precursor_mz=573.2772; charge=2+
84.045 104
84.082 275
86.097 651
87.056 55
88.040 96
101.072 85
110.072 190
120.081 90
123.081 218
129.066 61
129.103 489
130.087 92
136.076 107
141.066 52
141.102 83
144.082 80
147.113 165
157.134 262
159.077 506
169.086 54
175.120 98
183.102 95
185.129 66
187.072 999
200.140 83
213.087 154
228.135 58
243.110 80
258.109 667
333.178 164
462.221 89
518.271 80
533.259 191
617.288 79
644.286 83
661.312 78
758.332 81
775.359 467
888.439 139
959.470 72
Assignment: DAAINQAEGEK 0.99
Mods: none; Chemical formula: C46H76N14O20; Calculated monoisotopic mass: 1144.5360 Da; Intensity explained: 81%; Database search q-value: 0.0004; Protein: Stomatin-like protein 2 (Stoml, A0A0K2GK56); Residues: 197-207; Protein's organism: Nitrospira moscoviensis; Precursor neutral mass: 1144.540 Da; Stretches of unproven order: D1-A2, G9-E10
Ions assigned: b2 = 187.07, b3 = 258.11, immonium L/I = 86.10, a2 = 159.08, y1-H2O = 129.10, y7 = 775.36, immonium K-NH3 = 84.08, int. AI-CO = 157.13, y5 = 533.26, y1 = 147.11, y3 = 333.18, y8 = 888.44, immonium E-H2O = 84.05, a1 = 88.04, y1-NH3 = 130.09, y4 = 462.22, immonium Q = 101.07, y6-NH3 = 644.29, int. IN-CO = 200.14, y7-NH3 = 758.33, int. NQ = 243.11, y6 = 661.31, y9 = 959.47, int. AI = 185.13, int. IN = 228.14, immonium N = 87.06

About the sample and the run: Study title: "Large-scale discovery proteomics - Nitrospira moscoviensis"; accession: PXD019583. The sample analysed here came from Nitrospira moscoviensis. Sample details: strain: M-1; genome: NZ_CP011801.1; material: cells; medium: NOB mineral salts medium with nitrite; setting: membrane bioreactor, steady state; extract: membrane protein fraction (DDM solubilised). The digestion used trypsin. Acquired on Q Exactive.